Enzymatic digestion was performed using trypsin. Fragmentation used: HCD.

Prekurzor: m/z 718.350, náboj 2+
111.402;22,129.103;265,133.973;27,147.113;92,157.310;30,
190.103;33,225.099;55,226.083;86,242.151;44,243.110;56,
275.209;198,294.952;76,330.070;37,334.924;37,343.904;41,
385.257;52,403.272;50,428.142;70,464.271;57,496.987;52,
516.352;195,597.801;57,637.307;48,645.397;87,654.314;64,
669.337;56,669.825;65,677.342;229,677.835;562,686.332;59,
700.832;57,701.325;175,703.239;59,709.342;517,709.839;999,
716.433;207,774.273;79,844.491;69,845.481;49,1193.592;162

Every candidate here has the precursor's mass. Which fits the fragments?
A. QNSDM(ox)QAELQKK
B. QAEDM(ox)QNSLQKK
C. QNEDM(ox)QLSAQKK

Candidate A.

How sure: 0.99
Assigned peaks:
| m/z | ion |
|---|---|
| 129.103 | y1-H2O |
| 147.113 | y1 |
| 225.099 | b2-H2O |
| 226.083 | b2-NH3 |
| 242.151 | int LQ |
| 243.110 | b2 |
| 275.209 | y2 |
| 385.257 | y3-H2O |
| 403.272 | y3 |
| 428.142 | b4-NH3 |
| 516.352 | y4 |
| 645.397 | y5 |
| 654.314 | y11^2 |
| 703.239 | b6-NH3 |
| 709.342 | parent-H2O^2 |
| 709.839 | parent-NH3^2 |
| 716.433 | y6 |
| 774.273 | b7-NH3 |
| 844.491 | y7 |
| 1193.592 | y10 |